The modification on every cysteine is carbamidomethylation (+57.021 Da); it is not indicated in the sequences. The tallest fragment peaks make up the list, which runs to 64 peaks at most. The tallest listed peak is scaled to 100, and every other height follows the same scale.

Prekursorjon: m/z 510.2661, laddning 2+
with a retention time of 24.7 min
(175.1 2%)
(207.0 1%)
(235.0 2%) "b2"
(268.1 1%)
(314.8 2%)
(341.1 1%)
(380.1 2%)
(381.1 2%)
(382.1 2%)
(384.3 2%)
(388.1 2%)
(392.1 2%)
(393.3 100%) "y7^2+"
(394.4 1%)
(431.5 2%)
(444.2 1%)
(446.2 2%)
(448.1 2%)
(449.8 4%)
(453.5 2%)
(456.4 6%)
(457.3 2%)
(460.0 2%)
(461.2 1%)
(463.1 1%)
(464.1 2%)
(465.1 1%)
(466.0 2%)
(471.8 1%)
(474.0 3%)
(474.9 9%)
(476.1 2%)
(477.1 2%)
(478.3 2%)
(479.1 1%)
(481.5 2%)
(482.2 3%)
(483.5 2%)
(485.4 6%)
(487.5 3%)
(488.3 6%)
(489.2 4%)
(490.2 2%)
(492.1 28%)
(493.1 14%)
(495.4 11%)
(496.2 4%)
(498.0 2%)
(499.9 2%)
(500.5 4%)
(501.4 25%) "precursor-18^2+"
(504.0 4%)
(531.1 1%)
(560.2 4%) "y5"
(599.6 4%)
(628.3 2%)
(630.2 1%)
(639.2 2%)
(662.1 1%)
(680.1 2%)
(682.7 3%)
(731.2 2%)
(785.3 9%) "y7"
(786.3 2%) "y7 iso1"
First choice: YAPQATVNR
Probability: 95%
Chemical formula: C44H70N14O14
Monoisotopic mass: 1018.5196 Da
Precursor error: -1.9 ppm
Explained intensity: 43%
Bond coverage: 2 of 8
Source protein: Aspartate carbamoyltransferase regulatory chain (pyrI, P0A7F5)
Position in protein: 77-85
Protein's organism: Escherichia coli
Order not shown by the fragments: Y1-A2, P3-Q4, A5-R9

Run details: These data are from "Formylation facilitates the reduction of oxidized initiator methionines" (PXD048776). The sample derives from Escherichia coli. Experimental condition: method: C18 nanoLC, Orbitrap Fusion Lumos, positive mode, DDA CID. Proteins were digested with trypsin. The method of fragmentation was CID. Fragment tolerance: 0.5 m/z.